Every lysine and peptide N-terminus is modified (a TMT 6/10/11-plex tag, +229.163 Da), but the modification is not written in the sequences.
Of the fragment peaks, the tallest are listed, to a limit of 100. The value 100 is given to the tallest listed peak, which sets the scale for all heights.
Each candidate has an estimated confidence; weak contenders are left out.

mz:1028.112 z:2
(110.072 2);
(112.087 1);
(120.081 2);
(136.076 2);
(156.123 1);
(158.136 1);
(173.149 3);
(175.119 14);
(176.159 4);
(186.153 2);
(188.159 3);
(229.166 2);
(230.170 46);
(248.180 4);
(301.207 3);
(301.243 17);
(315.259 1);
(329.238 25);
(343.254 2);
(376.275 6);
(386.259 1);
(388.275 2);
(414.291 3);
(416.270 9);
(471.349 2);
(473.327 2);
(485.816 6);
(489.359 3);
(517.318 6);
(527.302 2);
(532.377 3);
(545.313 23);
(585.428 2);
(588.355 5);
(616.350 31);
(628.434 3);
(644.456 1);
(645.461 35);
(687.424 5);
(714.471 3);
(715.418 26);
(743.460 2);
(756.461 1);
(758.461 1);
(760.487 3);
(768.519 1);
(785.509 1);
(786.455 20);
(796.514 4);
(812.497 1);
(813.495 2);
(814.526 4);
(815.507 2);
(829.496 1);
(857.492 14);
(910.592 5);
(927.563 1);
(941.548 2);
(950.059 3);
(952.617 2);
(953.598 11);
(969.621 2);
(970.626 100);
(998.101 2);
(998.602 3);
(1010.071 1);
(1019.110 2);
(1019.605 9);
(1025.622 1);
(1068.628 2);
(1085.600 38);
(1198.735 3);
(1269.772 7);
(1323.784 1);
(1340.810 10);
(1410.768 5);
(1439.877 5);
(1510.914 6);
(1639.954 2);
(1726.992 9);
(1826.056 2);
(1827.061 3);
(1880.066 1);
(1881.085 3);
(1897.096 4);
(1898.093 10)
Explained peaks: y1 (175.119), y2 (532.377), y3 (645.461), y4 (760.487), y6 (970.626), y8 (1198.735), y9 (1269.772), y10 (1340.810), y11 (1439.877), y12 (1510.914), y13 (1639.954), y14 (1726.992), b1 (329.238), b2 (416.270), b3 (545.313), b4 (616.350), b5 (715.418), b6 (786.455), b7 (857.492), b9 (1085.600), b12 (1410.768), y3-NH3 (628.434), y4-NH3 (743.460), y6-H2O (952.617), y6-NH3 (953.598), y7-NH3 (1068.628), y10-NH3 (1323.784), b3-H2O (527.302), a1 (301.243), a2 (388.275), a3 (517.318), a4 (588.355), a5 (687.424), a6 (758.461), a7 (829.496), parent-H2O²⁺ (1019.110), parent-NH3²⁺ (1019.605), int LK (471.349), int PIDLK (796.514), imm R-NH3 (112.087), whole tag (230.170)
Peptide call: VSEAVAALDPIDLKR
Confidence in the match: 99%
Modified residues: only the fixed ones; Theoretical neutral mass: 2054.2141 Da; Share of listed intensity explained: 82%; Bonds covered: 12 of 14; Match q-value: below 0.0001; Protein match: Myomesin 2 (MYOM2, F7AS17); Residues: 471-485; Neutral mass: 2054.209 Da

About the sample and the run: Derived from Equus caballus. Snap-frozen gluteal muscle in RIPA buffer; FASP trypsin digest; C18 desalting; TMT10 labelling, pooled; OFFGEL fractionation into 12 fractions; EASY-nLC 1200 C18 nano-LC; Q Exactive HF-X, top 20 HCD. Recorded for this sample: strain: Warmblood; material: gluteus medius muscle; mixed groups: myofibrillar myopathy and control horses in one TMT10 set; extract: RIPA buffer protein extract, tryptic peptides. The protease used was trypsin.